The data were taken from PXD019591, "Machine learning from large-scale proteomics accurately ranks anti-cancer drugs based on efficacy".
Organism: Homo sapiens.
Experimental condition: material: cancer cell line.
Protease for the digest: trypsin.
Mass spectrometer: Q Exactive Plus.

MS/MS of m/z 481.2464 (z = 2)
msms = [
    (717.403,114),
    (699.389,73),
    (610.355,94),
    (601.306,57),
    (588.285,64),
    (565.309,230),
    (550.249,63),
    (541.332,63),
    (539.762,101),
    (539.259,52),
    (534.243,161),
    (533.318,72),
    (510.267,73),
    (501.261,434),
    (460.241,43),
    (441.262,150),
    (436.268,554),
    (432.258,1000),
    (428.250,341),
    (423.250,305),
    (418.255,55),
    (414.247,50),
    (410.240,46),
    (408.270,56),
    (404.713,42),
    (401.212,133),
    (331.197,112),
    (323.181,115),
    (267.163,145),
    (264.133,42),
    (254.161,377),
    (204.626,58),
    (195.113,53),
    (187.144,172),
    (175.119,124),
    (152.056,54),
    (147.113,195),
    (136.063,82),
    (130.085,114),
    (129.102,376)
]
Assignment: RPS[+79.9663]LPPSK, 99%
Mods: phosphorylation on S3 | Matched intensity: 61% | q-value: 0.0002 | Source protein: Zinc finger CCCH domain-containing protein 14 (ZC3H14, Q6PJT7) | Species: Homo sapiens | Order not shown by the fragments: R1-P2, P6-S7
Assignments: [(129.102, "y1-H2O"), (130.085, "y1-NH3"), (147.113, "y1"), (195.113, "int. PP"), (254.161, "b2"), (267.163, "b5-H3PO4++"), (323.181, "b3-H3PO4"), (331.197, "y3"), (410.240, "y4-H2O"), (428.250, "y4"), (432.258, "precursor-H3PO4++"), (436.268, "b4-H3PO4"), (533.318, "b5-H3PO4"), (534.243, "b4"), (541.332, "y5"), (610.355, "y6-H3PO4"), (717.403, "b7-H3PO4")]